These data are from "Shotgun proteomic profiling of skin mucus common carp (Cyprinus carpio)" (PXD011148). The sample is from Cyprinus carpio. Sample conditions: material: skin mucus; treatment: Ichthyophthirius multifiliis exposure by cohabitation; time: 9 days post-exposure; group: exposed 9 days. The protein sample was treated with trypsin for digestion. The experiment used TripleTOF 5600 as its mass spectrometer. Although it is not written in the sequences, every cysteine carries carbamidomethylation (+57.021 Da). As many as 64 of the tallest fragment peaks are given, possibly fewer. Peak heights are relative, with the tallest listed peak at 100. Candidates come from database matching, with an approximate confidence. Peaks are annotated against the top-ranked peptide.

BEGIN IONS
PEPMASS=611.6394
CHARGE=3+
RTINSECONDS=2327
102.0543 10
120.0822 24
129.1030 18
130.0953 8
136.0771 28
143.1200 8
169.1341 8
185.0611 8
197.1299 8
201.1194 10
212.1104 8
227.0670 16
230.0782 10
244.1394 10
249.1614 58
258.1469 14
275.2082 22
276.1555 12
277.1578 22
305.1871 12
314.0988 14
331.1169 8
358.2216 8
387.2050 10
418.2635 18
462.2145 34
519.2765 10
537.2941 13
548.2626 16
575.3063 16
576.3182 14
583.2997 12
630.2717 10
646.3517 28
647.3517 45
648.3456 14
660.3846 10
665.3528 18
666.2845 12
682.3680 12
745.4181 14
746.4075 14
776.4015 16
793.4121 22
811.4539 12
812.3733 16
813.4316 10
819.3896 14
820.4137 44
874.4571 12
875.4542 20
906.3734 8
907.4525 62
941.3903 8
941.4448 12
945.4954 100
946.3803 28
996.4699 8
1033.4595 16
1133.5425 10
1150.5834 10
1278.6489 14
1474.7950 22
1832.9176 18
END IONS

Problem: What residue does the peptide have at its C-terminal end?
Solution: K (lysine).

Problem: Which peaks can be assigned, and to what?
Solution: 275.21 = y2 +KK; 537.29 = y4 +FD; 665.35 = y5 +Q; 793.41 = y6 +Q; 1150.58 = y9 +EEV; 1278.65 = y10 +K; 1474.80 = y12 +PV; 812.37 = b7; 647.35 = y5-H2O; 648.35 = y5-NH3; 776.40 = y6-NH3; 874.46 = y7-H2O; 875.45 = y7-NH3; 1133.54 = y9-NH3; 227.07 = b2-H2O; 462.21 = b8-H2O++; 102.05 = a1; 331.12 = a3; 583.30 = int PVKEE; 682.37 = int PVKEEV; 120.08 = imm(F)

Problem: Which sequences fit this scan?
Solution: [Acetyl]-SDNPVKEEVQQFDKK
Match probability: 0.99

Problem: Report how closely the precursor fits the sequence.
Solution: By calculation the m/z is 611.6390, which means an error of +0.6 ppm.

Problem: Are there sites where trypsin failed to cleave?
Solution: It contains 2, located after K6 and K14.

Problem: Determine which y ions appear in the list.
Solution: y2, y4, y5, y6, y9, y10 and y12.